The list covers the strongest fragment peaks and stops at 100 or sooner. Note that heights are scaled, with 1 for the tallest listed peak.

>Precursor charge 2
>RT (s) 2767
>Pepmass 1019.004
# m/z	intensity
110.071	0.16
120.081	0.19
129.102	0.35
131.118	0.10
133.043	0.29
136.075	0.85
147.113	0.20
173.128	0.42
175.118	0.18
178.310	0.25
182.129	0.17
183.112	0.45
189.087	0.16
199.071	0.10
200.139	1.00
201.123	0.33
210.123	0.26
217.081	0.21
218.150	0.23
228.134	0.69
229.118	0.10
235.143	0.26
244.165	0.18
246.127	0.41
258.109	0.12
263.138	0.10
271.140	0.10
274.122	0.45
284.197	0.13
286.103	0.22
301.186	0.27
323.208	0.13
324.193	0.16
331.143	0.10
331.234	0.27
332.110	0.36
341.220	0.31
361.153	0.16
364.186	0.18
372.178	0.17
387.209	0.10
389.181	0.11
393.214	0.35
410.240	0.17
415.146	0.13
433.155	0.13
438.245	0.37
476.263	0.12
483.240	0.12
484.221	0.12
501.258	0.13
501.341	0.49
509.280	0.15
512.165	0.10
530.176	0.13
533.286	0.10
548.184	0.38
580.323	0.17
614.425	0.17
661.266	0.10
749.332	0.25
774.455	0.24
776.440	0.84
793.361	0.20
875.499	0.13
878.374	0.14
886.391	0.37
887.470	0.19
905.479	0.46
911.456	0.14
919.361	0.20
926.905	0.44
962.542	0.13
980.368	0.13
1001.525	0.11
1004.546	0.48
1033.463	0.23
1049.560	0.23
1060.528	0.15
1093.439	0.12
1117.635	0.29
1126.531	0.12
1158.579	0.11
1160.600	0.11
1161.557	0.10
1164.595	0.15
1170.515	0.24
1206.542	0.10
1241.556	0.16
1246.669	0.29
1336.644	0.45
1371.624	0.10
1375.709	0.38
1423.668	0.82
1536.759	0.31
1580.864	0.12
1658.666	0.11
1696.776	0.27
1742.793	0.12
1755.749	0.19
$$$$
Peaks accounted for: {"129.102": "y1-H2O", "133.043": "imm(C(cam))", "147.113": "y1", "200.139": "a2", "201.123": "y2-NH3", "210.123": "b2-H2O", "218.150": "y2", "228.134": "b2", "284.197": "internal IGI", "323.208": "b3-H2O", "324.193": "b3-NH3", "331.143": "internal C[+57.0215]IG", "331.234": "y3", "341.220": "b3", "361.153": "internal C[+57.0215]LS", "387.209": "internal IC[+57.0215]L", "483.240": "b4-H2O", "484.221": "b4-NH3", "501.341": "y5", "614.425": "y6", "774.455": "y7", "875.499": "y8", "962.542": "y9", "1049.560": "y10", "1164.595": "y11", "1336.644": "y13", "1423.668": "y14", "1536.759": "y15", "1696.776": "y16"}
Shortlist:
* QVIC[+57.0215]LSGDDSSTC[+57.0215]IGILAK [very strong]
Chemical formula: C84H145N23O31S2
Bonds covered: 15 of 18
Source protein: Enhancer of mRNA-decapping protein 4 (EDC4, Q6P2E9)
Residues: 78-96
Organism: Homo sapiens
Precursor neutral mass: 2035.993 Da

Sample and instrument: Derived from Homo sapiens. Conditions of this sample: strain: HEK293T; material: cells; genotype: control vector; treatment: control (empty vector); extract: anti-Flag immunoprecipitation. Enzymatic digestion was performed using trypsin. Fragment spectra were generated by HCD and measured on Orbitrap Fusion Lumos.